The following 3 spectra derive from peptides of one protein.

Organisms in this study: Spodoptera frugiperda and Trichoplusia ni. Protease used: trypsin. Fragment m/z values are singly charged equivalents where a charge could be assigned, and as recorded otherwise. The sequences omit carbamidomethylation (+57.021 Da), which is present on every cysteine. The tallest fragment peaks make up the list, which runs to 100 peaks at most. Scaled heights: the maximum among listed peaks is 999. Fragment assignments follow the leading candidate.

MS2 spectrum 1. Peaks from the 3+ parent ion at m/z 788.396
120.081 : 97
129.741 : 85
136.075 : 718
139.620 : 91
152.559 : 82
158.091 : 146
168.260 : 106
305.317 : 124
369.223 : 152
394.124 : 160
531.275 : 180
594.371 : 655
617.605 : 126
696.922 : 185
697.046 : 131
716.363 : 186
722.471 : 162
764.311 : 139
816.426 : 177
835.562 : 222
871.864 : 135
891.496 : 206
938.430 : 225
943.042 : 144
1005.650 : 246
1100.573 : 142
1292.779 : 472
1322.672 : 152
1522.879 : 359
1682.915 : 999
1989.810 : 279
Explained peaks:
* 136.075 = Y immonium
* 158.091 = y1-17
* 369.223 = y3
* 394.124 = b3
* 594.371 = y5
* 722.471 = y6
* 835.562 = y7
* 891.496 = y16(2+)
* 1005.650 = y9
* 1100.573 = y20(2+)
* 1292.779 = y12
* 1522.879 = y14
* 1682.915 = y15
Likeliest peptide: YDDSTVCMVSEAAVLKPKPPR
Match probability: 99%
Not ruled out: n/a

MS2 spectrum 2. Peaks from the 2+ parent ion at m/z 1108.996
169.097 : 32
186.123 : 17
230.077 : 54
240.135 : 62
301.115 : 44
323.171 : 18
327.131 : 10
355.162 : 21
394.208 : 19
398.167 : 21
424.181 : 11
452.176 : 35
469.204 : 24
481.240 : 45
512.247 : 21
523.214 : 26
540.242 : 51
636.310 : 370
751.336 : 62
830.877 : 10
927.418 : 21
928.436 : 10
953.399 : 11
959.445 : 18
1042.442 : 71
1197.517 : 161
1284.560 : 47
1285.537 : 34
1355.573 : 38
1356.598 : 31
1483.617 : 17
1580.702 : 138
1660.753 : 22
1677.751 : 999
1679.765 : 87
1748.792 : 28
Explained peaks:
* 169.097 = internal AP
* 230.077 = b2
* 240.135 = internal APA
* 301.115 = b3
* 323.171 = internal PPQ
* 327.131 = internal DPN
* 394.208 = internal APPQ
* 398.167 = b4
* 452.176 = b5-17
* 469.204 = b5
* 481.240 = internal PPQAS
* 512.247 = a6
* 523.214 = b6-17
* 540.242 = b6
* 636.310 = y5
* 751.336 = y6
* 953.399 = y8
* 1197.517 = y10
* 1284.560 = y11
* 1580.702 = y14
* 1677.751 = y15
* 1748.792 = y16
Likeliest peptide: DNAPAAPPQASPFSDDPNSYR
Match probability: 99%
Not ruled out: n/a

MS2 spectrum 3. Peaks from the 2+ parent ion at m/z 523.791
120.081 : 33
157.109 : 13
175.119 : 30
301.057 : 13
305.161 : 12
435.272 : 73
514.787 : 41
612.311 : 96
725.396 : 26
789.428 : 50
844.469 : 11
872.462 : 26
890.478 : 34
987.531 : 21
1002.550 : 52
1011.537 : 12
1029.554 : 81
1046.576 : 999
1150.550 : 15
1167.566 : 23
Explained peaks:
* 120.081 = F immonium
* 157.109 = y1-18
* 175.119 = y1
* 305.161 = y2-17
* 435.272 = y3
* 514.787 = parent-18(2+)
* 612.311 = b6
* 725.396 = b7
* 789.428 = y7
* 844.469 = a8
* 872.462 = b8
* 890.478 = y8
* 1046.576 = parent
Likeliest peptide: RTPAADIFR
Match probability: 99%
Not ruled out: n/a

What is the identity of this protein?
ubiquitinyl hydrolase 1 (LOC113501340, A0A7E5WC24, Trichoplusia ni).

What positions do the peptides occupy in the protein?
DNAPAAPPQASPFSDDPNSYR (708-728), RTPAADIFR (930-938), YDDSTVCMVSEAAVLKPKPPR (1085-1105).

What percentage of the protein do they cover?
Sequence coverage: 51/1127 residues, 5%.